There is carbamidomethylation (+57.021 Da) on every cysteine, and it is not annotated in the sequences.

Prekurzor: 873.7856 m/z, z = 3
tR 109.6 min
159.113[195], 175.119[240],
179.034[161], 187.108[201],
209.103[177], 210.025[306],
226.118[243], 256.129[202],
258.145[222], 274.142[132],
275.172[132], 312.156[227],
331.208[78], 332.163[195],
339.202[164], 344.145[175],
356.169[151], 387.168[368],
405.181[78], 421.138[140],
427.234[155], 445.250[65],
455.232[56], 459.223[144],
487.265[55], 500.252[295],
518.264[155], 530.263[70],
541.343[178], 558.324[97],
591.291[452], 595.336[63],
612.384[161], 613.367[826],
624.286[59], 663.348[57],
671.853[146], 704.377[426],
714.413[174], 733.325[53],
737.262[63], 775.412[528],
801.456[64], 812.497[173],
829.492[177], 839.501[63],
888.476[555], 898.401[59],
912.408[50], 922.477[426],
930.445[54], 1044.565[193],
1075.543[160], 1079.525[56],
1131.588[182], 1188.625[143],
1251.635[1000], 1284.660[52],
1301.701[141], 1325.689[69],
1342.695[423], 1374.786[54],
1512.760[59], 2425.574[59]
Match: SVSMIILLTDGM(+15.99)PNSGVSSTPQIQK
Confidence: 99%
Competing matches: none found
Modifications: oxidation on M12
Calculated monoisotopic mass: 2618.3295 Da
Source protein: Inter-alpha-trypsin inhibitor heavy chain H3 (LOC106565822, A0A1S3LD30)
Precursor neutral mass: 2618.335 Da
Residues whose order the peaks leave open: S1-V2, I6-M12, P13-N14, G16-V17, P21-I23, Q24-K25
Fragment annotation:
159.113: a2
187.108: b2
256.129: b3-18
258.145: y2-17
274.142: b3
275.172: y2
332.163: internal SMI
339.202: internal PQI
387.168: b4-18
405.181: b4
421.138: internal TDGM(+15.99)
445.250: internal SMII
500.252: b5-18
518.264: b5
613.367: y5
671.853: y13(2+)
714.413: y6
801.456: y7
839.501: b8-18
888.476: y8
1044.565: y10
1131.588: y11
1342.695: y13

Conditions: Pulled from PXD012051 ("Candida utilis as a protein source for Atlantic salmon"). The sample was obtained from Salmo salar. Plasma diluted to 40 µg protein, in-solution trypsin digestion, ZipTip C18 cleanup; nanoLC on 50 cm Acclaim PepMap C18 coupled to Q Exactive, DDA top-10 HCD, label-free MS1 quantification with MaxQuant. Sample details: material: blood plasma. The protein sample was treated with trypsin for digestion. Which instrument? Q Exactive.